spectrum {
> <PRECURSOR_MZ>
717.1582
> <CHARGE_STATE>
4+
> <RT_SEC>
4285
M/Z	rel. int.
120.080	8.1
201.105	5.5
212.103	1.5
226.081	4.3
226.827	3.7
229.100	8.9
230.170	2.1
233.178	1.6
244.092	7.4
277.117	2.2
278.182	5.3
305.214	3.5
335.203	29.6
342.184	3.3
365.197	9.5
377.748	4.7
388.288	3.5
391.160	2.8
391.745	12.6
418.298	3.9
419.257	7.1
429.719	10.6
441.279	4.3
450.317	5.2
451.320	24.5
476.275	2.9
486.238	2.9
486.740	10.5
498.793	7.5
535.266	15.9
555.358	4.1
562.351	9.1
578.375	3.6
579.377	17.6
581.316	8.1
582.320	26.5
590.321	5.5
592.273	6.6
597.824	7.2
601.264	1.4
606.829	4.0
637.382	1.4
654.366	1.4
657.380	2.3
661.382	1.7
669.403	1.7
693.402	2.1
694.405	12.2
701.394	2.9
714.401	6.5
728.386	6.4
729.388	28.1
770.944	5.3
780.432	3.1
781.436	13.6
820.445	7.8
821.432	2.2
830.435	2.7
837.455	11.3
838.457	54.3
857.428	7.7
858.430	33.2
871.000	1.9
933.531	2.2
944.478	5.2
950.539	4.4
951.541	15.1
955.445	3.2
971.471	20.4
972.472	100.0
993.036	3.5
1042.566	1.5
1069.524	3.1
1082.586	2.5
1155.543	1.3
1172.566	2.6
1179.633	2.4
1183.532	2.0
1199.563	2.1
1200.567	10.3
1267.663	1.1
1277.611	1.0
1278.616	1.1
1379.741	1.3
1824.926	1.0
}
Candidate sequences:
  (tmtpro)-LHNLVDESLLNDEK(tmtpro)DAK(tmtpro), confident
Calculated mass: 2864.6065 Da
Precursor error: -1.0 ppm
Matched intensity: 19%
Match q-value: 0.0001
Protein's organism: Bdellovibrio bacteriovorus
Fragment matches: {"b3 2+": 335.203, "y1": 451.320, "b4 2+": 391.745, "b6 2+": 498.793, "b8-H2O 2+": 597.824, "y7 2+": 714.401, "y8 2+": 770.944, "b2 2+": 278.182, "b5 2+": 441.279, "b2": 555.358, "b8 2+": 606.829, "b1": 418.298, "y12 2+": 993.036, "intact tag": 305.214, "y6 2+": 657.380, "y10 2+": 871.000, "b3": 669.403, "y13 2+": 1042.566, "b9-H2O 2+": 654.366, "y3": 637.382}
Likely also present: (tmtpro)-NYFENPMIGSDQK(tmtpro), charge 3, m/z 717.71; its peaks: y2 579.377, b2 582.320, y3 694.405, b3 729.388, y4 781.436, y5 838.457, b4 858.430, y6 951.541, b5 972.472, b6 1069.524, y7 1082.586, y8 1179.633, b7 1200.567

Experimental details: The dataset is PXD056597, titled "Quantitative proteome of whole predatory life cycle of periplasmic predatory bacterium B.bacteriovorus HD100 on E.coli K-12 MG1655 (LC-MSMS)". Species of origin: Bdellovibrio bacteriovorus HD100. Proteins were proteolysed with trypsin. MS instrument: Orbitrap Fusion Lumos.